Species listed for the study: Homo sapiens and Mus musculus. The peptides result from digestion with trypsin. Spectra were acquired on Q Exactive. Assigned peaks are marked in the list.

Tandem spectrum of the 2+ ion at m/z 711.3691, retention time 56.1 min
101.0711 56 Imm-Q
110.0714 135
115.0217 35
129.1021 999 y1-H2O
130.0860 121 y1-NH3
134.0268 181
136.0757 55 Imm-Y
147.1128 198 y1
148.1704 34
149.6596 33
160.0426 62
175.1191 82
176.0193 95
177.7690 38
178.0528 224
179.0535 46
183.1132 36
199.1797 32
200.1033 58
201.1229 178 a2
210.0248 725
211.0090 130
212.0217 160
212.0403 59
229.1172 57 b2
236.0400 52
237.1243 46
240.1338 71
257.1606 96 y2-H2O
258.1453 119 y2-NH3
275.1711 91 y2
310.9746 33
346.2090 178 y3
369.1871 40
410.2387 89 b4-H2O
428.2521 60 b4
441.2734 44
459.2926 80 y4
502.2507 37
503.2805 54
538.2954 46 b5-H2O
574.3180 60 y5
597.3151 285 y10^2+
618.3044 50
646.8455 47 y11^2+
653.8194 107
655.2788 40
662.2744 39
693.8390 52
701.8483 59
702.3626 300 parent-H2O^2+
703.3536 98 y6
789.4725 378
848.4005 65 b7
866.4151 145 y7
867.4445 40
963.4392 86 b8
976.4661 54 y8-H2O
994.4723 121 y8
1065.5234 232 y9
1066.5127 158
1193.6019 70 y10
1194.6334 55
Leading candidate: EVKAQYEDIAQK, probability 0.99
PTMs: none; Chemical formula: C62H100N16O22; Theoretical neutral mass: 1420.7198 Da; Mass error: +2.7 ppm; Bonds covered: 11 of 11; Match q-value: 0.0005; Observed mass: 1420.724 Da; Cleavage: one end was not made by the enzyme; Order not shown by the fragments: none